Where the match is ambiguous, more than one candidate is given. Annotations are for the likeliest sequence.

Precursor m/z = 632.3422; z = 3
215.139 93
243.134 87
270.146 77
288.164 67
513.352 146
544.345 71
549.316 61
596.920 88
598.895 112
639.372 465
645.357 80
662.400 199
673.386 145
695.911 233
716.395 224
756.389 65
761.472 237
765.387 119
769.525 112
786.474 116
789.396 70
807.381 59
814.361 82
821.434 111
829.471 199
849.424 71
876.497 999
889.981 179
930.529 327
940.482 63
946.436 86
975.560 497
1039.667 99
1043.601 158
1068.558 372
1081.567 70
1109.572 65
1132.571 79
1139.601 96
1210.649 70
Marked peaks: none made
Candidate sequences: unidentified

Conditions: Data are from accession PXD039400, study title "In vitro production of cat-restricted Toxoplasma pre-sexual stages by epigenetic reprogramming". Organisms in this study: Homo sapiens and Toxoplasma gondii RH. The study tests whether the transcription factors AP2XII-1 and AP2XI-2 repress merozoite genes in Toxoplasma tachyzoites. Human fibroblasts were infected with an RH strain in which both factors carry auxin-inducible degrons. The cells were treated with indole-3-acetic acid for 24, 32 or 48 h or mock-treated, and whole-proteome changes were measured in three biological replicates per condition. Recorded for this sample: strain: RH AP2XII-1 mAID / AP2XI-2 mAID; material: infected human foreskin fibroblast cells; genotype: AP2XII-1 and AP2XI-2 conditional double knockdown (auxin-inducible degron); treatment: indole-3-acetic acid (AP2 depletion); time: 48 h; medium: DMEM with 10% fetal bovine serum. Protein cleavage by trypsin. Spectra from Q Exactive HF.